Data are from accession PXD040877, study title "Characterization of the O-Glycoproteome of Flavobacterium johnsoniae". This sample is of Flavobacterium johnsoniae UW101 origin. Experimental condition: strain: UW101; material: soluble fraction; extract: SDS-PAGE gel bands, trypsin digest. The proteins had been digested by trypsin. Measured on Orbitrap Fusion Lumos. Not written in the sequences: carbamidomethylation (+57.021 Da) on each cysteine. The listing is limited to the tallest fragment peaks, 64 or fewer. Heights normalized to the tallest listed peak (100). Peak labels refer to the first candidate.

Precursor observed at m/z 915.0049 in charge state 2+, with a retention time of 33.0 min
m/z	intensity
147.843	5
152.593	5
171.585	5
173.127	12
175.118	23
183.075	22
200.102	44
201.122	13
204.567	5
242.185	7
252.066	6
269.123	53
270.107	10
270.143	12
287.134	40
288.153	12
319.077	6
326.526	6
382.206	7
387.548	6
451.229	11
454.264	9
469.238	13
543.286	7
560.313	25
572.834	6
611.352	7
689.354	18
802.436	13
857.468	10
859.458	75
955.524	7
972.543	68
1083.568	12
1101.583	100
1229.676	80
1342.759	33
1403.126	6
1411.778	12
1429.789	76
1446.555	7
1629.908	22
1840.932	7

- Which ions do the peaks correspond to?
  - 175.118: y1+
- 560.313: y5+
- 689.354: y6+
- 802.436: y7+
- 859.458: y8+
- 972.543: y9+
- 1101.583: y10+
- 1229.676: y11+
- 1342.759: y12+
- 1429.789: y13+
- 1629.908: y15+
- 200.102: b2+
- 287.134: b3+
- 857.468: b8+
- 543.286: y5-NH3+
- 955.524: y9-NH3+
- 1083.568: y10-H2O+
- 1411.778: y13-H2O+
- 183.075: b2-NH3+
- 269.123: b3-H2O+
- 270.107: b3-NH3+
- 382.206: b4-H2O+
- 469.238: b5-H2O+
- 173.127: internal SI-CO
- 201.122: internal SI
- 242.185: internal LK
- 270.143: internal SIS-H2O
- 288.153: internal SIS

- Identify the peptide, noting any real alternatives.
  AQSISLKELGIENATVR, probability 0.99

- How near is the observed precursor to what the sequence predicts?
  Taking 915.0100 as the calculated m/z, the error equals -5.6 ppm.

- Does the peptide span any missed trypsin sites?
  Total missed: 1 (after K7).